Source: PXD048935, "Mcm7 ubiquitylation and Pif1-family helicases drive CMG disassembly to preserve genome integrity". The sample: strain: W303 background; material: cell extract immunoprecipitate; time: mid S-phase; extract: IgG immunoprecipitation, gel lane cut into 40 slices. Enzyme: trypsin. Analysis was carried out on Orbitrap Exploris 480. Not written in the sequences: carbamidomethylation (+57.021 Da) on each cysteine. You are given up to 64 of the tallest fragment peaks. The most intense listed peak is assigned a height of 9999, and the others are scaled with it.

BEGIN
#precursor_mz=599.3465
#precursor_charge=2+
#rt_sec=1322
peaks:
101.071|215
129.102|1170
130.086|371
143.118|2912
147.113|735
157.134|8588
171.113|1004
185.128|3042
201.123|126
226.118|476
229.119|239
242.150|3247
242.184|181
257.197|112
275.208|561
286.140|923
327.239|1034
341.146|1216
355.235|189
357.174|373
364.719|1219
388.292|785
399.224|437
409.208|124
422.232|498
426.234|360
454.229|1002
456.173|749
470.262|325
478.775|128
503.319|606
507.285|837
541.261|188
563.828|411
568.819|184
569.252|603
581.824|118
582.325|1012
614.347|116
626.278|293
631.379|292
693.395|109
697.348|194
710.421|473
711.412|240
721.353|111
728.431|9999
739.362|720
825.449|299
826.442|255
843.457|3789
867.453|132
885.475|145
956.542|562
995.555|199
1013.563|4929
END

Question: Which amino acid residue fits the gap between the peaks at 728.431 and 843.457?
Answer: Gap: 115.026 | Match: aspartate (D) | Residue mass: 115.027

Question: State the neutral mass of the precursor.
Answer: Take the m/z, subtract 1.00728, multiply what remains by 2, and you get 1196.678 Da.

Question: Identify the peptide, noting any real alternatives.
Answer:
1. ALGIDPQDLKK (prob. 99%)

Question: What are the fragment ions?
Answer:
  728.431 y6
  157.134 a2
  1013.563 y9
  843.457 y7
  242.150 b3
  185.128 b2
  143.118 internal-LG-28
  364.719 y6(2+)
  341.146 internal-DPQ
  129.102 y1-18
  327.239 a4
  582.325 internal-PQDLK
  171.113 internal-LG
  454.229 internal-IDPQ
  286.140 internal-GID
  507.285 y9(2+)
  388.292 y3
  456.173 internal-DPQD
  147.113 y1
  503.319 y4
  956.542 y8
  275.208 y2
  422.232 y7(2+)
  226.118 internal-PQ
  710.421 y6-18
  399.224 internal-LGID
  563.828 y10(2+)
  130.086 y1-17
  470.262 b5
  825.449 y7-18
  631.379 y5
  229.119 internal-ID
  101.071 Imm-Q
  995.555 y9-18
  355.235 b4
  242.184 internal-LK
  478.775 y8(2+)
  201.123 internal-ID-28
  614.347 y5-17
  257.197 y2-18

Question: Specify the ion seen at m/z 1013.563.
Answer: m/z 1013.563 corresponds to y9, i.e. the last 9 residues (GIDPQDLKK), charge 1+.

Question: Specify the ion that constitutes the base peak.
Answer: What appears at m/z 728.431 is y6, namely the last 6 residues (PQDLKK), charge 1+.

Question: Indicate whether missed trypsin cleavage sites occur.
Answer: Missed after K10; count 1.

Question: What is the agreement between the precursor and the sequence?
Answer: Theoretical m/z = 599.3455, thus error = +1.6 ppm.